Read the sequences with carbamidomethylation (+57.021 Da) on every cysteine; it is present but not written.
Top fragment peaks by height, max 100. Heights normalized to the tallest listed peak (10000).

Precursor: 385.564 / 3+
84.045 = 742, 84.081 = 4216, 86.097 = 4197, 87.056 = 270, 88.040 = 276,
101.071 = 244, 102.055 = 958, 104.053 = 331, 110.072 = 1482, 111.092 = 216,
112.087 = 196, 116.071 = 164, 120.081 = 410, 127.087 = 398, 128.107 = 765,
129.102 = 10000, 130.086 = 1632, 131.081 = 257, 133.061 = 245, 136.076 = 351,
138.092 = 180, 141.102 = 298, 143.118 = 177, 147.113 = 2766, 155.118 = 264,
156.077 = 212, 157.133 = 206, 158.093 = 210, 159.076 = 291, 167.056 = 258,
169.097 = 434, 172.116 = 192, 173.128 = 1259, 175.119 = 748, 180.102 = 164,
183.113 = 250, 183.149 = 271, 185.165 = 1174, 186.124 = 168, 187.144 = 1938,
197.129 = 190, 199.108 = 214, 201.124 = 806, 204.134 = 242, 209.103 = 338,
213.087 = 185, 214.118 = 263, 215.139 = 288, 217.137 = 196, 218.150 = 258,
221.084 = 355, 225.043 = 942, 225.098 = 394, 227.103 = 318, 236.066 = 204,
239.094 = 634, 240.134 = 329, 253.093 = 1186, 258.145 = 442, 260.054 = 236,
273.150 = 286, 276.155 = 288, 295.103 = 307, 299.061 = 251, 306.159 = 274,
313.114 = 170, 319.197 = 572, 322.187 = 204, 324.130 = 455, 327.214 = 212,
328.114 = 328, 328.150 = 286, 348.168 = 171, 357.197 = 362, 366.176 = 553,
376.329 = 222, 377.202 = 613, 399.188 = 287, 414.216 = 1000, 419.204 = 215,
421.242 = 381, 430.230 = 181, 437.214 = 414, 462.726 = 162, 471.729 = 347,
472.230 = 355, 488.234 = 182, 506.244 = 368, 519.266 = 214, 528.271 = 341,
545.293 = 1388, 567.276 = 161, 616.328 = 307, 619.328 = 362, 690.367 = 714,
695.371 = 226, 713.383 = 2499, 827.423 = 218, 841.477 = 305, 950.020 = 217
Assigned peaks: y1 147.113, y2 218.150, y3 319.197, y5 545.293, y5^2+ 273.150, y6 616.328, y7 713.383, y7^2+ 357.197, y8 841.477, y8^2+ 421.242, b2 201.124, y1-H2O 129.102, y1-NH3 130.086, y4-H2O 430.230, y5-NH3 528.271, y7-H2O 695.371, b2-H2O 183.113, a2 173.128, internal PET 328.150, internal APET 399.188, internal PAPETA 567.276, imm. E-H2O 84.045, imm. K-NH3 84.081, imm. L/I 86.097, imm. E 102.055
Peptide call: VTIKPAPETAK
Reliability: firm, 99%
Modifications: none; Molecular formula: C52H91N13O16; Bonds covered: 8 of 10; Order taken from the database: V1-T2, P7-E8
Probably co-isolated: VIDHAIETEK, 3+, precursor 385.54. Ions: y2 276.155, y3 377.202, y4 506.244, y5 619.328, y6 690.367, y7 827.423

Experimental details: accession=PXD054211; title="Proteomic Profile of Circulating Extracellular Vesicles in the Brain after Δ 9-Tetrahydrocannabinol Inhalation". Sample: Rattus norvegicus. Experimental condition: strain: Wistar; material: cerebrospinal fluid extracellular vesicles; extract: size-exclusion EV isolation, RIPA lysis, tryptic digest. Peptides were generated by digestion with trypsin. MS used: Q Exactive HF-X.